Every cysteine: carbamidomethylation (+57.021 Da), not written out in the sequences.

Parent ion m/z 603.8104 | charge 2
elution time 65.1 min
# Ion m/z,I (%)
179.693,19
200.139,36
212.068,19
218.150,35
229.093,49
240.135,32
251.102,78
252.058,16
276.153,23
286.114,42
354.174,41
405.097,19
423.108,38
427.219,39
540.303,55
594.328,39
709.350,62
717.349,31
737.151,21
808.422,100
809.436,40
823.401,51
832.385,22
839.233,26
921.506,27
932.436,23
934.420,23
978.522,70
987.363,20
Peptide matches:
* NNGLVDYNAVK	confident, 99%
Calculated mass: 1205.6041 Da | Explained intensity: 37% | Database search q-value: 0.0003 | Protein: NADH oxidase (nox, O67007) | Residues: 329-339
Annotated peaks:
m/z 808.422: y7
m/z 978.522: y9
m/z 709.350: y6
m/z 229.093: b2
m/z 286.114: b3
m/z 594.328: y5
m/z 921.506: y8
m/z 212.068: b2-NH3

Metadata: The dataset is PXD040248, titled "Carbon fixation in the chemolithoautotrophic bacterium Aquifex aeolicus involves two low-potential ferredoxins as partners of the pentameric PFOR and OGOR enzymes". Organism: Aquifex aeolicus. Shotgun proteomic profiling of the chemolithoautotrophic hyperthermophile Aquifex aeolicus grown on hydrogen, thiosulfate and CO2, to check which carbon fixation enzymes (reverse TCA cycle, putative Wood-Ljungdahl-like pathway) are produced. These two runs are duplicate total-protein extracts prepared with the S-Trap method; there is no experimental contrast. Conditions of this sample: strain: VF5; material: cells; medium: SME mineral medium with H2/CO2 and thiosulfate; time: late exponential phase; extract: soluble fraction. Digest: trypsin. MS2 spectra: HCD, acquired on Q Exactive.